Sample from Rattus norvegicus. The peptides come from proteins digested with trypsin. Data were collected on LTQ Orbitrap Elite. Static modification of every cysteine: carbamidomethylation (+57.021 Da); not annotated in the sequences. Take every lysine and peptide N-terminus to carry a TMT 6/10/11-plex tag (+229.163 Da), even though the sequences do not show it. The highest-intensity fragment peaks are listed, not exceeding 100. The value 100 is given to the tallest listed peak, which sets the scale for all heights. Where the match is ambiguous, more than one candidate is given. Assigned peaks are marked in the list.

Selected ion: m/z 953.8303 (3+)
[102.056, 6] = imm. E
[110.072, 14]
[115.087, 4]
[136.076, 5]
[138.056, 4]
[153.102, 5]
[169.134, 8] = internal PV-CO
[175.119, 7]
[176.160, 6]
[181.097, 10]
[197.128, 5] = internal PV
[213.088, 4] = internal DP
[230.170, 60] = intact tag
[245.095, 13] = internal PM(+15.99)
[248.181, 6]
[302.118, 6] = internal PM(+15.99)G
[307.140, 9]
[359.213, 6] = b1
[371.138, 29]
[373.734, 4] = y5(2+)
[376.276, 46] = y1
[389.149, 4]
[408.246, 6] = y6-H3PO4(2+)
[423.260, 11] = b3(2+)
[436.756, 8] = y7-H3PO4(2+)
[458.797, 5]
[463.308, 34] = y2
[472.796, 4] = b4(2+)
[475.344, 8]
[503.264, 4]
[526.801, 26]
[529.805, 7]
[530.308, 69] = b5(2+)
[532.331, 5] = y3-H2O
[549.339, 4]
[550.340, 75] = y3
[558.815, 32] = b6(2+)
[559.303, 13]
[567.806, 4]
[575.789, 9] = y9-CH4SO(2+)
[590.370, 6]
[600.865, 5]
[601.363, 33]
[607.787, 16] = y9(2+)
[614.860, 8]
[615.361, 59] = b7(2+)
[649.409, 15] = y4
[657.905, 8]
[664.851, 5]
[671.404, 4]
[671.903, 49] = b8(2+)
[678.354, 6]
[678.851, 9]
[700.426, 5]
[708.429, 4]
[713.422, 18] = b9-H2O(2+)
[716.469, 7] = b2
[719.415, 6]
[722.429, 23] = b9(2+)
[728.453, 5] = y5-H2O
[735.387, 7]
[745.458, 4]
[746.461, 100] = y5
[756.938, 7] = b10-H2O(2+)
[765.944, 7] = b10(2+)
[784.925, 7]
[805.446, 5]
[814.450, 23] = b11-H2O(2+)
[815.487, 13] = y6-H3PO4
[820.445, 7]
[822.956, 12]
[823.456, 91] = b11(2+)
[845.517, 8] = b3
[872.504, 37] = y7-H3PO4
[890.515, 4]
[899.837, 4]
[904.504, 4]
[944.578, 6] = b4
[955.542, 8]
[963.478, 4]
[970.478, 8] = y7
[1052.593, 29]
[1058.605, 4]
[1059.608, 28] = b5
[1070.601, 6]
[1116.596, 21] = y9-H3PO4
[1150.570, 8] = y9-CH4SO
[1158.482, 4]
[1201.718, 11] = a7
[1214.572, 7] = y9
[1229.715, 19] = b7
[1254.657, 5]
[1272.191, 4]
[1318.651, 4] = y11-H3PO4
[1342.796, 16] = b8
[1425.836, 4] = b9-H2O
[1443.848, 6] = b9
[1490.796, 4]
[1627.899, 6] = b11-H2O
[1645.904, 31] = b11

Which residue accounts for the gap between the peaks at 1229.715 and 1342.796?
The residue mass of leucine or isoleucine (L/I) is 113.084, which matches the gap of 113.081.

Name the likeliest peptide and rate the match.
{"EKEVDGLLTSDPM(+15.99)GS(+79.97)PVSSK": "99%"}

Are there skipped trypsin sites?
1, located after K2.